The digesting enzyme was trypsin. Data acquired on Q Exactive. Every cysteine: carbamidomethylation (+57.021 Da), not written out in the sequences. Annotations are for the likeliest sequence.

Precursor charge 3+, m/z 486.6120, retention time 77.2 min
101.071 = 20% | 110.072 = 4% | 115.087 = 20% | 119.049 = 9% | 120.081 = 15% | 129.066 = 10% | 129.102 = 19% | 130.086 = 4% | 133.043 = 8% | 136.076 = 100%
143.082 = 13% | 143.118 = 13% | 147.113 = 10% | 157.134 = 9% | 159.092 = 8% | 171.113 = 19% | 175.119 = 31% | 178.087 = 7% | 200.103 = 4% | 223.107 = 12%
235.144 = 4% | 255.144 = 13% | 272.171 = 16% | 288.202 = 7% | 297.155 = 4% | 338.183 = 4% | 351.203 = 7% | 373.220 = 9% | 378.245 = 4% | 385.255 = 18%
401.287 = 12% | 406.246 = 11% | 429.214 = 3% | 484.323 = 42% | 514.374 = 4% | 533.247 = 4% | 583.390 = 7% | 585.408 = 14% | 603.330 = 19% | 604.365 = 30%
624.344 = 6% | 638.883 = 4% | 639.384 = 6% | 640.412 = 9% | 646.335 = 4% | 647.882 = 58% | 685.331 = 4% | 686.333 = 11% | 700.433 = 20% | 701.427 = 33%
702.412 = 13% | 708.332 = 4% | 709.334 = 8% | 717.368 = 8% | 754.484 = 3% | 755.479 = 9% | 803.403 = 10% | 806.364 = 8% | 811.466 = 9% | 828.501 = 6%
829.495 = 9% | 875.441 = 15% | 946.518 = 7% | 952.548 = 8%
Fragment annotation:
175.119: y1 +R
272.171: y2 +P
385.255: y3 +L
484.323: y4 +V
583.390: y5 +V
640.412: y6 +G
952.548: y9 +PNT
604.365: y11^2 +VR
647.882: y12^2 +S
603.330: b5
717.368: b6 +N
875.441: b8 +TG
255.144: y2-NH3
638.883: y12-H2O^2
429.214: b8-H2O^2
223.107: a2
136.076: imm Y
639.384: y12-H2O^2 13C
Suggested sequence: YSVRPNTGVVLPR
Probability correct: 99%
Mods: none | Formula: C65H108N20O18 | Precursor mass error: -0.6 ppm | Cleavages seen: 11 of 12 | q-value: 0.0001 | Residues whose order the peaks leave open: V3-R4